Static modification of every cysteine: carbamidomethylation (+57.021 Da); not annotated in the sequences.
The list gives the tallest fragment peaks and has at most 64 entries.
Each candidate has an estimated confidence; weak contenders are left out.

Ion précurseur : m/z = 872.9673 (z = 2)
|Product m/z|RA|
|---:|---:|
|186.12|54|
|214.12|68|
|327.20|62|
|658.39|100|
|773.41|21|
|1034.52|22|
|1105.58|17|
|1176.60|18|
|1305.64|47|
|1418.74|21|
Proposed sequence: NVLIEAANFDPTTIAR
P(correct): 0.99
Modified residues: none | Matched intensity: 100% | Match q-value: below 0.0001 | Observed mass: 1743.920 Da
Labelled peaks:
186.12,a2
214.12,b2
327.20,b3
658.39,y6
773.41,y7
1034.52,y9
1105.58,y10
1176.60,y11
1305.64,y12
1418.74,y13

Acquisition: Origin (species): Microbacterium sp. Shotgun proteomics of the bacterium Microbacterium sp. Viu2A exposed to 10 µM uranyl nitrate versus an unexposed control. Cells were sampled 30 min, 4 h and 24 h after exposure, and proteins were identified against a database derived from the strain's complete genome. The sample: strain: Viu2A. Enzymatic digestion was performed using trypsin. Instrument: Q Exactive HF.